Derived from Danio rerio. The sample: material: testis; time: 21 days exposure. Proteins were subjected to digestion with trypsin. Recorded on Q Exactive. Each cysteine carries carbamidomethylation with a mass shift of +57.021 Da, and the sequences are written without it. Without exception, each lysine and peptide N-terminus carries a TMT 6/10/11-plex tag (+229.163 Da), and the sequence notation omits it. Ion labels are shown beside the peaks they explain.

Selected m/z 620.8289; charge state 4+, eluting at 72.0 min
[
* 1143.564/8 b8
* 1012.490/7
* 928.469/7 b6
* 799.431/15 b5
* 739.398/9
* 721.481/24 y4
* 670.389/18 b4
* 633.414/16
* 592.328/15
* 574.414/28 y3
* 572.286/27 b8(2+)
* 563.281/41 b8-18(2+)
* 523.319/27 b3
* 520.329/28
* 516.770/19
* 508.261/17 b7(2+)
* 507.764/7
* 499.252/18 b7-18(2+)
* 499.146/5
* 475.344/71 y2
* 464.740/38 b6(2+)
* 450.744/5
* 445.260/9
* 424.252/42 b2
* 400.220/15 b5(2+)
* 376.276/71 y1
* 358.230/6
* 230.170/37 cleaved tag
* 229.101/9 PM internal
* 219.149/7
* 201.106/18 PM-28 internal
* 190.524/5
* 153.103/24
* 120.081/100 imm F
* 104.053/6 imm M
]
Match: GHVFEESQVMGTPMFVVK [0.99]
Monoisotopic mass: 2479.3009 Da | Explained intensity: 80% | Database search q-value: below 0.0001 | Source protein: Elongation factor 2b (eef2b, Q6P3J5) | Residues: 768-785 | Residues whose order the peaks leave open: G1-H2, V9-M14